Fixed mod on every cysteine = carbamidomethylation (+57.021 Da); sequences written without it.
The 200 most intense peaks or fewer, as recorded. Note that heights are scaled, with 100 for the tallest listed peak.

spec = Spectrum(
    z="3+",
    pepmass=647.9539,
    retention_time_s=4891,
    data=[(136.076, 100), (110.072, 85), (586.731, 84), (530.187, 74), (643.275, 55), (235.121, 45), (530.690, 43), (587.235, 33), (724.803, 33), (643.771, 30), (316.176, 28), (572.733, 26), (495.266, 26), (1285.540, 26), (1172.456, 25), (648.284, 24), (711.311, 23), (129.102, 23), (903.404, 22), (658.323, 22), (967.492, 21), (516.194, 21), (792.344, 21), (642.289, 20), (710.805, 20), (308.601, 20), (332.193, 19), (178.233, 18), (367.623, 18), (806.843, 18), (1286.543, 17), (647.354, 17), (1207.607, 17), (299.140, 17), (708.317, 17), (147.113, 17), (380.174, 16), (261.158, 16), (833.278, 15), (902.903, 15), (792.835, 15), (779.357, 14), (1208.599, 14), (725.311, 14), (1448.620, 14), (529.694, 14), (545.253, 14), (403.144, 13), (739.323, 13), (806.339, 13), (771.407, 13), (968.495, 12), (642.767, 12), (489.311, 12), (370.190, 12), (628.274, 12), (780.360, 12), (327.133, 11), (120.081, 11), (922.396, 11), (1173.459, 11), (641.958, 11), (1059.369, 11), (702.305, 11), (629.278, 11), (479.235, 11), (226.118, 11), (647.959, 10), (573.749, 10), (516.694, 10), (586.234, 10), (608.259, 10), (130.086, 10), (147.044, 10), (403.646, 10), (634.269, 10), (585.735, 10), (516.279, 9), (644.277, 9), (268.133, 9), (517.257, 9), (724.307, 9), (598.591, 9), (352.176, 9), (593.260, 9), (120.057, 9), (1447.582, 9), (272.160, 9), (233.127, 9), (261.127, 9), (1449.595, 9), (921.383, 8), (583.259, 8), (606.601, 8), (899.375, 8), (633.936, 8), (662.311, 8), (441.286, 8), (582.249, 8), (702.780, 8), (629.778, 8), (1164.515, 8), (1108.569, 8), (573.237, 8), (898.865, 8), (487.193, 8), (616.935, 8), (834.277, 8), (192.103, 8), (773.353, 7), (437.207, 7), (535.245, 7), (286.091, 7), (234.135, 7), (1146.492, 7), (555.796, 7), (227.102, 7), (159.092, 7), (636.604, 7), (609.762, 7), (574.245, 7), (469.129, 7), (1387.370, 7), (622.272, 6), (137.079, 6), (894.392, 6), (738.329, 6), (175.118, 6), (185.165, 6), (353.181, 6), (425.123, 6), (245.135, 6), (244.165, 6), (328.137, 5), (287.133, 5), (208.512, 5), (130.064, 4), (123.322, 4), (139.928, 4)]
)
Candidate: HPYFYAPELLYYANK plus an iron(III) ion in place of three protons (+52.911 Da), site not determined (0.90)
Protein match: Albumin (ALB, P02769)
Precursor neutral mass: 1940.840 Da
Peak annotations:
110.072  imm(H)
120.081  imm(F)
129.102  y1-H2O
130.086  y1-NH3
136.076  imm(Y)
137.079  imm(Y) isotope
147.113  y1
235.121  b2
261.158  y2
332.193  y3
370.190  a3
380.174  b3-H2O
479.235  int. FYAP
495.266  y4
517.257  a4
529.694  b8++
545.253  b4
573.749  y9-NH3++
574.245  y9-NH3++ isotope
582.249  y9++
586.234  b9++
641.958  parent-H2O+++
642.289  parent-NH3+++
642.767  b10++
647.959  parent+++
658.323  y5
708.317  b5
724.307  b11++
771.407  y6
779.357  b6
780.360  b6 isotope
894.392  y14-NH3++
902.903  y14++
903.404  y14++ isotope
1146.492  y9-NH3
1447.582  b11

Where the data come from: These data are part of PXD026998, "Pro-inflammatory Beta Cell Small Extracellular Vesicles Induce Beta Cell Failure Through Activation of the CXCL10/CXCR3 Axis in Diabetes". The biological source of the sample is Mus musculus. Recorded for this sample: strain: MIN6; material: small extracellular vesicles from beta cells. The digesting enzyme was trypsin. The fragmentation method was HCD, and the measurements were made on Orbitrap Fusion Lumos.